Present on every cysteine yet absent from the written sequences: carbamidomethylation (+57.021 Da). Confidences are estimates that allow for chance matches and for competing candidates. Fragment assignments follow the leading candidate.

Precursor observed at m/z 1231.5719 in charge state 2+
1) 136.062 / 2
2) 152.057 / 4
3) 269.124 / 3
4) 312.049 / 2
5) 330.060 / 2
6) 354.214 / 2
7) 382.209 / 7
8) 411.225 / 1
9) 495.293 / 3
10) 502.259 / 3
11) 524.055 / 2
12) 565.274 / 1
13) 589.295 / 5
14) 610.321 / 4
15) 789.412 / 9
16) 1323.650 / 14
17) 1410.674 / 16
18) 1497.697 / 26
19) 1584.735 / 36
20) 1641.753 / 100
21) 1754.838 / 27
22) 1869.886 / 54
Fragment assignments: y5 = 502.259, y6 = 589.295, y8 = 789.412, y14 = 1323.650, y15 = 1410.674, y16 = 1497.697, y17 = 1584.735, y18 = 1641.753, y19 = 1754.838, y20 = 1869.886, b3-98 = 269.124, b4-98 = 382.209, b5-98 = 495.293, b6-98 = 610.321
Interpretation: AQS(ph)LIDLGSSSSTSSTASLSGNSPK
Chance of being right: 0.99
Alternatives: none
Mods: phosphorylation on S3
Mass error: +2.9 ppm
Share of listed intensity explained: 95%
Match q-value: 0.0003
Order not fixed by the main ion series: A1-I5, S12-A17, S18-L19, G21-K25

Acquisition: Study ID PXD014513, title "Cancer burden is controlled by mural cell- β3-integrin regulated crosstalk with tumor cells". The sample derives from Mus musculus. Lysis in 8 M urea, dilution to 2 M with HEPES, trypsin digestion, Oasis-HLB desalting, TiO2 phosphopeptide enrichment; LC-MS/MS on Q Exactive Plus. Experimental condition: extract: TiO2 phosphopeptide enrichment. enzyme=trypsin. Measured on Q Exactive Plus.